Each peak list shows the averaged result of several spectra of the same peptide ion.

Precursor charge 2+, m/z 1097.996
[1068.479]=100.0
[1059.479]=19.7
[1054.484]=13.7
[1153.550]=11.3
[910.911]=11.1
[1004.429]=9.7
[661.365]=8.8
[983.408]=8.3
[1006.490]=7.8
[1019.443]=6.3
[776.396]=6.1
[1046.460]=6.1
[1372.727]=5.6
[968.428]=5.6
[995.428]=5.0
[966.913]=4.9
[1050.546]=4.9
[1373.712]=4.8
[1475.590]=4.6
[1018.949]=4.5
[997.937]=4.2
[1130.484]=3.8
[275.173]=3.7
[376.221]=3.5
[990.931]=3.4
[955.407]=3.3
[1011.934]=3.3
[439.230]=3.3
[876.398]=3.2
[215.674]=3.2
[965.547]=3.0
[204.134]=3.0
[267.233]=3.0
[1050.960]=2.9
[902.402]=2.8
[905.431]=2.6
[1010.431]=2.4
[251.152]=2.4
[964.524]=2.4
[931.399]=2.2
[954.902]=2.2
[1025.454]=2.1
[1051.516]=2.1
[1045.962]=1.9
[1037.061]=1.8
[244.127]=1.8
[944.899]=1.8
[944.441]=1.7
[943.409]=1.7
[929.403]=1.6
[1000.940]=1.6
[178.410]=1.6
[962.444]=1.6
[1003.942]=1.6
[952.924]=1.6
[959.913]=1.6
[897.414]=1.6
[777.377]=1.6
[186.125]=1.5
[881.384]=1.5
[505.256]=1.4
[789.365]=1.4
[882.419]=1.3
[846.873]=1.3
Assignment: VTDC(+57.02)GGVLHCFTEDRETAGK (99%)
Modifications: carbamidomethylation on C4; Elemental formula: C90H143N27O33S2; Calculated mass: 2193.9783 Da; Intensity explained: 15%; From protein: Uncharacterized metal-dependent hydrolase YcfH (ycfH, P0AFQ7); Residues: 147-166; Organism: Escherichia coli; Residues whose order the peaks leave open: V1-T2, D3-C10, G19-K20
Peak assignments:
186.125,y2-H2O
204.134,y2
275.173,y3
376.221,y4
505.256,y5
661.365,y6
776.396,y7
905.431,y8
997.937,y18 2+
1006.490,y9
1153.550,y10

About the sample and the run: Source species: Escherichia coli. Fragmentation type: HCD.